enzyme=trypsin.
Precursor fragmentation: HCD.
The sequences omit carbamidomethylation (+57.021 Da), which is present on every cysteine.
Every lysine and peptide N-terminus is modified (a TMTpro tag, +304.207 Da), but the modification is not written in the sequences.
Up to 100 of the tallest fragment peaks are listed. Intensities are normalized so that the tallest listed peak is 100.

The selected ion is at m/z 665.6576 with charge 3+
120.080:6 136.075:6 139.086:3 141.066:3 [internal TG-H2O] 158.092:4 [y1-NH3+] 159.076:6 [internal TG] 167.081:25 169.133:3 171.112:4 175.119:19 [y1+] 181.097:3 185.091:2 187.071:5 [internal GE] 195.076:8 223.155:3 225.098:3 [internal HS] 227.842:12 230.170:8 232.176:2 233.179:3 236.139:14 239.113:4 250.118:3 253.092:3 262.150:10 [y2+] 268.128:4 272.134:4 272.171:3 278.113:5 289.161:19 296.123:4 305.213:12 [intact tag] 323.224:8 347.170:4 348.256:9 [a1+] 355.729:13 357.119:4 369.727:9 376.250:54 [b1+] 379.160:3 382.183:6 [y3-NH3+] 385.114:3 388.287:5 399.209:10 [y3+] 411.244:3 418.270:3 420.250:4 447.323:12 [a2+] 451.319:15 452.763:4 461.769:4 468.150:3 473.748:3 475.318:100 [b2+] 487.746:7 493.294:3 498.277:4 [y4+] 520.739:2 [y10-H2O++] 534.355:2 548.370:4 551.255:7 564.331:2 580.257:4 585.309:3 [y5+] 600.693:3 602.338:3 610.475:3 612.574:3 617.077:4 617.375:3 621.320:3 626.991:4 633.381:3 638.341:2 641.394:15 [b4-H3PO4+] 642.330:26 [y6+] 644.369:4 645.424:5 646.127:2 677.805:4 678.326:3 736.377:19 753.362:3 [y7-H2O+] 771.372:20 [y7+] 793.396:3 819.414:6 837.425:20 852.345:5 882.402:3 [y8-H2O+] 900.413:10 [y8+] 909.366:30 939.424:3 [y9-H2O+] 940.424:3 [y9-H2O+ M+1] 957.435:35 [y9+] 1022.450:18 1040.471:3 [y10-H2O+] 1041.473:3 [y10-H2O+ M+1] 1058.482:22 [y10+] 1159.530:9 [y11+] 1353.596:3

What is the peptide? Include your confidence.
  AVPS(+79.97)PTTGEEGSVHSR (confidence 99%)

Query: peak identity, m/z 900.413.
m/z: 900.413 | Ion: y8+ | Description: the last 8 residues (EEGSVHSR), charge 1+

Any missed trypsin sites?
Zero missed sites.

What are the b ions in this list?
b1 and b2.